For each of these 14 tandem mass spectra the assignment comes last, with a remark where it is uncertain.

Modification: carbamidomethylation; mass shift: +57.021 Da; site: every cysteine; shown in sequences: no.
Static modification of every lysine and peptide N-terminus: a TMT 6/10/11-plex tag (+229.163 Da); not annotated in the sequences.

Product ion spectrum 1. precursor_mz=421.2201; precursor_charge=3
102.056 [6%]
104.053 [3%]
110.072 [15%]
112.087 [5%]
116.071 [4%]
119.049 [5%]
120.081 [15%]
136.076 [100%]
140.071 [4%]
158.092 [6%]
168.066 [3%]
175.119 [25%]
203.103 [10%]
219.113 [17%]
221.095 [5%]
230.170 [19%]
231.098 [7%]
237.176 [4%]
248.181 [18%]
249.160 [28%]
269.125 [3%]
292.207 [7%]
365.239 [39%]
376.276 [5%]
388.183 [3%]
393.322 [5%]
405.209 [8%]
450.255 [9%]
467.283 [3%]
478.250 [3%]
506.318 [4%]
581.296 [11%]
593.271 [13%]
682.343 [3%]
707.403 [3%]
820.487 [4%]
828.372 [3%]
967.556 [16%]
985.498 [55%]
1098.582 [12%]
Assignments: 102.06 Imm-E | 104.05 Imm-M | 112.09 Imm-R-17 | 136.08 Imm-Y | 158.09 y1-17 | 175.12 y1 | 230.17 intact tag | 365.24 a1 | 388.18 y3-17 | 405.21 y3 | 506.32 b2 | 593.27 y5
Proposed sequence: YLYGMTER
How sure: fairly confident, 95%
Theoretical neutral mass: 1260.6375 Da; Mass error: +0.7 ppm; Intensity explained: 45%

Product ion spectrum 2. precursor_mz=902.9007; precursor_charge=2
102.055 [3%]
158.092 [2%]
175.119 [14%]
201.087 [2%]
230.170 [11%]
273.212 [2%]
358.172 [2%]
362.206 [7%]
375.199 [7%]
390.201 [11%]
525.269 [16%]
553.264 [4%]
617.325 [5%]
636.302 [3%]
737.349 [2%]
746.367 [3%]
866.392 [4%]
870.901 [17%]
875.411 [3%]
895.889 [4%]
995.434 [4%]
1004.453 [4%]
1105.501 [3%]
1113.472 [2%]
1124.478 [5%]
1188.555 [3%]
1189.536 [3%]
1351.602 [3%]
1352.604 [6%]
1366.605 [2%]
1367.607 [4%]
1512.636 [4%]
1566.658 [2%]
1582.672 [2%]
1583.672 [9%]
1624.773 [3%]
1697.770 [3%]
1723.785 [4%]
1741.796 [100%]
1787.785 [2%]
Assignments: 102.06 Imm-E | 158.09 y1-17 | 175.12 y1 | 230.17 intact tag | 358.17 y3-17 | 362.21 a1 | 375.20 y3 | 390.20 b1 | 525.27 a2 | 553.26 b2 | 617.33 y5 | 636.30 b3-64 | 737.35 b4-64 | 746.37 y6 | 866.39 b5-64 | 870.90 prec-64^2 | 875.41 y7 | 995.43 b6-64 | 1004.45 y8 | 1105.50 y9 | 1124.48 b7-64 | 1351.60 y11-64 | 1366.61 b9-64
Proposed sequence: CYM(+15.99)TEEELEAER
How sure: confident, 99%
Theoretical neutral mass: 1803.7858 Da; Mass error: +0.6 ppm; Intensity explained: 47%

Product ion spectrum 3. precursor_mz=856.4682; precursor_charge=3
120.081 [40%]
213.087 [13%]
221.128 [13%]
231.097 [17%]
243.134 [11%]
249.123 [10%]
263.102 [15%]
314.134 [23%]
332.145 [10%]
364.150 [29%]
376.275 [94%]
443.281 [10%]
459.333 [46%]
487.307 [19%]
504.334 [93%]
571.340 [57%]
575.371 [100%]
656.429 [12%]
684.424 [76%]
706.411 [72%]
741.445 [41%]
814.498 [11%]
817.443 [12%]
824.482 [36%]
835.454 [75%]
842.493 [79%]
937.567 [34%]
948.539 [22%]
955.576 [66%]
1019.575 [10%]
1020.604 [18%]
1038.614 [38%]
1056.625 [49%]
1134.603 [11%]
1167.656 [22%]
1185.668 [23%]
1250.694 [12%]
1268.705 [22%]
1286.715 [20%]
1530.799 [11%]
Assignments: 120.08 Imm-F | 213.09 TE-18 internal | 221.13 TF-28 internal | 231.10 TE internal | 243.13 IE internal | 249.12 TF internal | 263.10 FD internal | 314.13 TET-18 internal | 332.15 TET internal | 364.15 TFD internal | 376.28 y1 | 443.28 b2 | 487.31 y2-17 | 504.33 y2 | 571.34 b3 | 575.37 y3 | 656.43 a4 | 684.42 b4 | 706.41 y4 | 741.45 b5 | 814.50 a6 | 817.44 y5-18 | 824.48 b6-18 | 835.45 y5 | 842.49 b6 | 937.57 b7-18 | 948.54 y6 | 955.58 b7 | 1019.58 y7 | 1038.61 b8-18 | 1056.63 b8 | 1134.60 y8 | 1167.66 b9-18 | 1185.67 b9 | 1268.71 b10-18 | 1286.72 b10 | 1530.80 b12-18
Proposed sequence: VNQIGTLTETFDAIEMAQK
How sure: confident, 99%
Theoretical neutral mass: 2566.3718 Da; Mass error: +4.3 ppm; Intensity explained: 94%

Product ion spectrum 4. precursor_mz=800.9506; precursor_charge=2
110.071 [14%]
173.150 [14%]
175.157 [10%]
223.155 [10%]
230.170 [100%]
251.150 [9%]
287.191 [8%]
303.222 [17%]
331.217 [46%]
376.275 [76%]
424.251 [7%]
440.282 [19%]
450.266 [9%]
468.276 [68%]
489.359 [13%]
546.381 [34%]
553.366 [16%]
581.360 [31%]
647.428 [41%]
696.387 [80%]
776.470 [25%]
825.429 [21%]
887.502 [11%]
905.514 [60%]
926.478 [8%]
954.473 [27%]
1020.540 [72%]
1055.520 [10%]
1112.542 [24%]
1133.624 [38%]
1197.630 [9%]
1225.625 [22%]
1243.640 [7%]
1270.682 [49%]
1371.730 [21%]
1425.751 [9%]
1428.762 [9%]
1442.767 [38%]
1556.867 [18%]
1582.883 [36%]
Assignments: 110.07 Imm-H | 223.16 HI-28 internal | 230.17 intact tag | 251.15 HI internal | 303.22 a1 | 331.22 b1 | 376.28 y1 | 440.28 a2 | 450.27 b2-18 | 468.28 b2 | 489.36 y2 | 546.38 y3 | 553.37 a3 | 581.36 b3 | 647.43 y4 | 696.39 b4 | 776.47 y5 | 825.43 b5 | 887.50 y6-18 | 905.51 y6 | 926.48 a6 | 954.47 b6 | 1020.54 y7 | 1055.52 b7 | 1112.54 b8 | 1133.62 y8 | 1197.63 a9 | 1225.63 b9 | 1270.68 y9
Proposed sequence: THIDEETGIK
How sure: leaning, 70%
Also possible: THIDEETGLK - doubtful, 25%
The sequence fits with Ile and with Leu.

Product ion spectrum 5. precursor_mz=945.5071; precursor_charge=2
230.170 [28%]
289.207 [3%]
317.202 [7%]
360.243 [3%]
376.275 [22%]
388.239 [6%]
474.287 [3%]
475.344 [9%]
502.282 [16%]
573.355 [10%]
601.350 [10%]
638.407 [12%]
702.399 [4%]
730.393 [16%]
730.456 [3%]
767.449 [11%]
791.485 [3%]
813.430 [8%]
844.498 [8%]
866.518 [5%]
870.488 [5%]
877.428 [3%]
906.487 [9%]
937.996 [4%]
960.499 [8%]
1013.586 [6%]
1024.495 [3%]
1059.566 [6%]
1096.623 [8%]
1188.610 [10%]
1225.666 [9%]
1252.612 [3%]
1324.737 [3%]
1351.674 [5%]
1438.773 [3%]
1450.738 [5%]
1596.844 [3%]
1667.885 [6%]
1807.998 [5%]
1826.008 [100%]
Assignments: 230.17 intact tag | 289.21 a1 | 317.20 b1 | 360.24 a2 | 376.28 y1 | 388.24 b2 | 474.29 a3 | 475.34 y2 | 502.28 b3 | 573.36 a4 | 601.35 b4 | 638.41 y3 | 702.40 a5 | 730.39 b5 | 767.45 y4 | 813.43 b6-64 | 866.52 y5 | 877.43 b6 | 960.50 b7-64 | 1013.59 y6 | 1024.50 b7 | 1059.57 b8-64 | 1096.62 y7-64 | 1188.61 b9-64 | 1225.67 y8-64 | 1252.61 b9 | 1324.74 y9-64 | 1351.67 b10-64 | 1438.77 y10-64 | 1450.74 b11-64
Proposed sequence: SANVEM(+15.99)FVEYVK
How sure: confident, 99%
Theoretical neutral mass: 1889.0010 Da; Mass error: -0.7 ppm; Intensity explained: 63%

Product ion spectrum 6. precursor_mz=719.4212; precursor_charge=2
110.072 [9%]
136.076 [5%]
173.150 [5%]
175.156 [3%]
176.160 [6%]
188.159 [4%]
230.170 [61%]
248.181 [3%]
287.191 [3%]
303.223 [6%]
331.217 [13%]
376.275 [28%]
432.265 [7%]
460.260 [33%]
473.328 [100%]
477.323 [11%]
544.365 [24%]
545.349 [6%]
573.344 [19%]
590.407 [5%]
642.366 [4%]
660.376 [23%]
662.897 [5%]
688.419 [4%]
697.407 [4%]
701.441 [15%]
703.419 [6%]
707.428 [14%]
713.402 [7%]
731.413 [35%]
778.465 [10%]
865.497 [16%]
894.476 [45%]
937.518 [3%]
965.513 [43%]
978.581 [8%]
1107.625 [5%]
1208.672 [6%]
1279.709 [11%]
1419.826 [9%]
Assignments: 136.08 Imm-Y | 230.17 intact tag | 303.22 a1 | 331.22 b1 | 376.28 y1 | 432.27 a2 | 460.26 b2 | 473.33 y2 | 544.37 y3 | 545.35 a3 | 573.34 b3 | 642.37 b4-18 | 660.38 b4 | 703.42 a5 | 707.43 y4 | 713.40 b5-18 | 731.41 b5 | 778.47 y5 | 865.50 y6 | 894.48 b6 | 937.52 a7 | 965.51 b7 | 978.58 y7 | 1107.63 y8
Proposed sequence: TELSAYAPK
How sure: confident, 99%
Theoretical neutral mass: 1436.8281 Da; Mass error: -0.2 ppm; Intensity explained: 83%

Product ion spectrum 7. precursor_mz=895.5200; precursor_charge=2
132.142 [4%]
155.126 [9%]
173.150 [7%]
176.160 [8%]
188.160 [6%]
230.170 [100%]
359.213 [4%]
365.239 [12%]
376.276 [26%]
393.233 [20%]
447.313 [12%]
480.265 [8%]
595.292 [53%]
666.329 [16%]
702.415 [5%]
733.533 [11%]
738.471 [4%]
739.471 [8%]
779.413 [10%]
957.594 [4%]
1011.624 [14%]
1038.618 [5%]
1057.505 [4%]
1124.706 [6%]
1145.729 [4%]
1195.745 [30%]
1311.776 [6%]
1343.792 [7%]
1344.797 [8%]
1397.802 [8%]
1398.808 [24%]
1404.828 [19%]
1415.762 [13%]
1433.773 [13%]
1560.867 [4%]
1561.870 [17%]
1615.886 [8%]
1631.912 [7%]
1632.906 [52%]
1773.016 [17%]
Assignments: 230.17 intact tag | 365.24 a1 | 376.28 y1 | 393.23 b1 | 480.27 b2 | 595.29 b3 | 666.33 b4 | 733.53 y2 | 779.41 b5 | 1011.62 y4 | 1057.51 b7 | 1124.71 y5 | 1195.75 y6 | 1397.80 y8
Proposed sequence: YSDAIDYKK
How sure: confident, 99%
Theoretical neutral mass: 1789.0230 Da; Mass error: +1.3 ppm; Intensity explained: 53%

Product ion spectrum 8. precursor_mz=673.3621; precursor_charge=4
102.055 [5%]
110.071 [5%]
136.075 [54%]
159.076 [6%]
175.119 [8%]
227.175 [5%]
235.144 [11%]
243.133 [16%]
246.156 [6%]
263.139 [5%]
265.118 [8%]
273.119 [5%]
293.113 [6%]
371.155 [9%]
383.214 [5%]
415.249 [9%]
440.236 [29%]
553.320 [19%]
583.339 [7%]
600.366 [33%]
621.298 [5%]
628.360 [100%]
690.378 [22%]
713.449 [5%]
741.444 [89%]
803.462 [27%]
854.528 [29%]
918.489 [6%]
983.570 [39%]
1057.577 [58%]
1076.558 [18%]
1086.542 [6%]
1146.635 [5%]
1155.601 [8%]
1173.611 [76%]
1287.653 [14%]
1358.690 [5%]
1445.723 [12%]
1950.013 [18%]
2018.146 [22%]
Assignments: 102.06 Imm-E | 110.07 Imm-H | 136.08 Imm-Y | 159.08 SA internal | 175.12 y1 | 227.18 LL internal | 235.14 YV-28 internal | 243.13 LE internal | 246.16 y2 | 263.14 YV internal | 265.12 EY-28 internal | 273.12 SAN internal | 293.11 EY internal | 371.16 PTGD internal | 383.21 y3 | 415.25 b2 | 440.24 y4 | 553.32 y5 | 600.37 a4 | 621.30 PTGDLH internal | 628.36 b4 | 690.38 y6 | 713.45 a5 | 741.44 b5 | 803.46 y7 | 854.53 b6 | 918.49 y8 | 983.57 b7 | 1076.56 y10 | 1146.64 b8 | 1155.60 y11-18 | 1173.61 y11 | 1287.65 y12 | 1358.69 y13 | 1445.72 y14
Proposed sequence: GQNVLLEYVSANPTGDLHIGHAR
How sure: confident, 99%
Theoretical neutral mass: 2689.4139 Da; Mass error: +2.0 ppm; Intensity explained: 86%

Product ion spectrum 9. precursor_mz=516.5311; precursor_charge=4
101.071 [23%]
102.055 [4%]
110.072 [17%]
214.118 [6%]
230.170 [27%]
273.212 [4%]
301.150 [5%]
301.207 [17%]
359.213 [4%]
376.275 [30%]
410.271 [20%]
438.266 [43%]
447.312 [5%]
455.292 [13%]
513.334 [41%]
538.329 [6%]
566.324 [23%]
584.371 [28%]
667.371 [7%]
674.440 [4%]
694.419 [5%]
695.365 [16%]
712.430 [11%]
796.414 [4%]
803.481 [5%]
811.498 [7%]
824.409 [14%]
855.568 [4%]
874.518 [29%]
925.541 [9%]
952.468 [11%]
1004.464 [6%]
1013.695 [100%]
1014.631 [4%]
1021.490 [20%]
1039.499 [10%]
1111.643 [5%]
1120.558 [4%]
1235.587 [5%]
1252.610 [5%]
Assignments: 101.07 Imm-Q | 102.06 Imm-E | 110.07 Imm-H | 214.12 VN internal | 230.17 intact tag | 273.21 a1 | 301.15 SVN internal | 301.21 b1 | 376.28 y1 | 410.27 a2 | 438.27 b2 | 513.33 y2 | 538.33 a3 | 566.32 b3 | 584.37 y3 | 667.37 a4 | 694.42 y4-18 | 695.37 b4 | 712.43 y4 | 796.41 a5 | 811.50 y5 | 824.41 b5 | 925.54 y6 | 952.47 b6 | 1021.49 b7-18 | 1039.50 b7 | 1111.64 y8 | 1120.56 b8-18 | 1235.59 b9-17 | 1252.61 b9
Proposed sequence: AHQEEQSVNVQAHK
How sure: confident, 99%
Theoretical neutral mass: 2062.0961 Da; Mass error: -0.4 ppm; Intensity explained: 71%

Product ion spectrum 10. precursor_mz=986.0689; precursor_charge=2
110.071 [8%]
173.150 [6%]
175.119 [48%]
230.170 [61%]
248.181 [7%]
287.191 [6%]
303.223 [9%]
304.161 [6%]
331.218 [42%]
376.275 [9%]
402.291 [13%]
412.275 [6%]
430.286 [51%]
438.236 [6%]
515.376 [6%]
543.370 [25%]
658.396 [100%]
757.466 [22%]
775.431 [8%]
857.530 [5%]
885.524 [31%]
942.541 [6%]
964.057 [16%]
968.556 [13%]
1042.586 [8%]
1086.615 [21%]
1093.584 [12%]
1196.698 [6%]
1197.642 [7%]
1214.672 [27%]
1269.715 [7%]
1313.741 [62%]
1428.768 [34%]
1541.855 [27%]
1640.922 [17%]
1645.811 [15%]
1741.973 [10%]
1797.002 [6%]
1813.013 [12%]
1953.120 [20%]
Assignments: 175.12 y1 | 230.17 intact tag | 303.22 a1 | 304.16 y2 | 331.22 b1 | 402.29 a2 | 412.28 b2-18 | 430.29 b2 | 515.38 a3 | 543.37 b3 | 658.40 b4 | 757.47 b5 | 775.43 y7 | 857.53 a6 | 885.52 b6 | 968.56 b7-18 | 1086.62 y10 | 1196.70 b9 | 1197.64 y11-17 | 1214.67 y11 | 1313.74 y12 | 1428.77 y13 | 1541.86 y14 | 1640.92 y15
Proposed sequence: TVIDVQTPLSGTIIER
How sure: confident, 99%
Theoretical neutral mass: 1970.1251 Da; Mass error: -0.9 ppm; Intensity explained: 81%

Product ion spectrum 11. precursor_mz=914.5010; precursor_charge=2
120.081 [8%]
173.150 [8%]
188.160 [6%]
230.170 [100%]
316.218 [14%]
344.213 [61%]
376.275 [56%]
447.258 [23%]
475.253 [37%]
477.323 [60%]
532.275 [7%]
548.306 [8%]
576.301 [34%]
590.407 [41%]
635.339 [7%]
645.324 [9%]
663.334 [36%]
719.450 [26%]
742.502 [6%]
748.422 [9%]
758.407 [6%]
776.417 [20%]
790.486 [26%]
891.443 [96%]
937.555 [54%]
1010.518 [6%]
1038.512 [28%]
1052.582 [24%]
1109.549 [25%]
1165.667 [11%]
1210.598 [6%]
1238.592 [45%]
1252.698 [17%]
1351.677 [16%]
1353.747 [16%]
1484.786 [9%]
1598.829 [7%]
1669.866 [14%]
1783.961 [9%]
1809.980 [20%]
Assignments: 120.08 Imm-F | 230.17 intact tag | 316.22 a1 | 344.21 b1 | 376.28 y1 | 447.26 a2 | 475.25 b2 | 477.32 y2 | 548.31 a3 | 576.30 b3 | 590.41 y3 | 635.34 a4 | 645.32 b4-18 | 663.33 b4 | 719.45 y4 | 748.42 a5 | 758.41 b5-18 | 776.42 b5 | 790.49 y5 | 891.44 b6 | 937.56 y6 | 1010.52 a7 | 1038.51 b7 | 1052.58 y7 | 1109.55 b8 | 1165.67 y8 | 1210.60 a9 | 1238.59 b9 | 1252.70 y9 | 1351.68 b10 | 1353.75 y10 | 1484.79 y11
Proposed sequence: NMTSLDFAEITK
How sure: confident, 99%
Theoretical neutral mass: 1826.9854 Da; Mass error: +1.1 ppm; Intensity explained: 92%

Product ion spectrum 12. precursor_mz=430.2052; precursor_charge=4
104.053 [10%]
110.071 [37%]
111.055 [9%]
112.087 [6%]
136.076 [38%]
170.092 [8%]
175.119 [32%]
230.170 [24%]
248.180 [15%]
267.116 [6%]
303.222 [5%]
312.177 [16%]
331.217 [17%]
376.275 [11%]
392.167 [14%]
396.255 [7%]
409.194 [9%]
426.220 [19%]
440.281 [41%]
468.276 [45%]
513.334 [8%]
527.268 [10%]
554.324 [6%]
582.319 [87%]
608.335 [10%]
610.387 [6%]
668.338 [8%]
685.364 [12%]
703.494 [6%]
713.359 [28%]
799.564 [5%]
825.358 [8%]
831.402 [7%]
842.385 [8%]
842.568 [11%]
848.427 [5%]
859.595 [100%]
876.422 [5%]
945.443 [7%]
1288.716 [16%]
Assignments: 104.05 Imm-M | 110.07 Imm-H | 112.09 Imm-R-17 | 136.08 Imm-Y | 175.12 y1 | 230.17 intact tag | 303.22 a1 | 312.18 y2 | 331.22 b1 | 409.19 y3-17 | 426.22 y3 | 440.28 a2 | 468.28 b2 | 527.27 y4 | 554.32 a3 | 582.32 b3 | 685.36 a4 | 713.36 b4 | 825.36 y7-17 | 842.39 y7 | 848.43 a5 | 876.42 b5 | 945.44 b6-18
Proposed sequence: THNMYSNNTNHR
How sure: confident, 99%
Theoretical neutral mass: 1716.7953 Da; Mass error: -2.1 ppm; Intensity explained: 66%

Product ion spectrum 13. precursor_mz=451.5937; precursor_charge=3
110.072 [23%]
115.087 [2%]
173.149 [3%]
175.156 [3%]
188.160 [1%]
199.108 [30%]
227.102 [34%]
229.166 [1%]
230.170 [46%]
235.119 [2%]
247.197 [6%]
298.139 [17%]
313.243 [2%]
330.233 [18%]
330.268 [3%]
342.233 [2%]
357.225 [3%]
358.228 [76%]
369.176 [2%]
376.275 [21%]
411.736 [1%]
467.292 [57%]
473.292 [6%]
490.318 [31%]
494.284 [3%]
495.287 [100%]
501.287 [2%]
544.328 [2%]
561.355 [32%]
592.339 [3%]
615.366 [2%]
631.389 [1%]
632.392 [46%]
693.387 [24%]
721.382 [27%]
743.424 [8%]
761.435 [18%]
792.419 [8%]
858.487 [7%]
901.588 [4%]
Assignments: 110.07 Imm-H | 199.11 PE-28 internal | 227.10 PE internal | 230.17 intact tag | 235.12 HP internal | 298.14 PEA internal | 330.23 a1 | 358.23 b1 | 369.18 PEAA internal | 376.28 y1 | 467.29 a2 | 473.29 y2-17 | 490.32 y2 | 495.29 b2 | 544.33 y3-17 | 561.36 y3 | 592.34 b3 | 615.37 y4-17 | 632.39 y4 | 693.39 a4 | 721.38 b4 | 743.42 y5-18 | 761.44 y5 | 792.42 b5 | 858.49 y6
Proposed sequence: QHPEAANK
How sure: confident, 99%
Theoretical neutral mass: 1351.7614 Da; Mass error: -1.6 ppm; Intensity explained: 95%

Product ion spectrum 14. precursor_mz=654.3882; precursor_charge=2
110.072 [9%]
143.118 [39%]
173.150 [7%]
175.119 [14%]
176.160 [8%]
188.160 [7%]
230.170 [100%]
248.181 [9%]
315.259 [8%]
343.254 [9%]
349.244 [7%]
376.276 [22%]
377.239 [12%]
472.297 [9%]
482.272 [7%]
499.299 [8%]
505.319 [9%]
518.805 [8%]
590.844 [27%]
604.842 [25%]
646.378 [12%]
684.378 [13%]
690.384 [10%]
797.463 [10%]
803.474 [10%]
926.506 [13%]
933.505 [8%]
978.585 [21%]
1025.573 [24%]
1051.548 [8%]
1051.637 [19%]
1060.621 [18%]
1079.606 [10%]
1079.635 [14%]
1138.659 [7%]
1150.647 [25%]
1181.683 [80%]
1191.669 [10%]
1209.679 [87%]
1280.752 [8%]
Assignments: 230.17 intact tag | 349.24 a1 | 376.28 y1 | 377.24 b1 | 505.32 y2 | 690.38 b4
Proposed sequence: FQNAIEK
How sure: fairly confident, 90%
Theoretical neutral mass: 1306.7651 Da; Mass error: -2.5 ppm; Intensity explained: 21%

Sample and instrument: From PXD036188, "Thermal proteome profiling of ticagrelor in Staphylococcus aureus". The sample analysed here came from Staphylococcus aureus. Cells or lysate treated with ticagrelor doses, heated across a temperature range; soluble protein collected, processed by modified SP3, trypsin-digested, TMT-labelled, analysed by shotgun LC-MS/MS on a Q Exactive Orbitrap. Cleaved with trypsin. These spectra were measured on Q Exactive.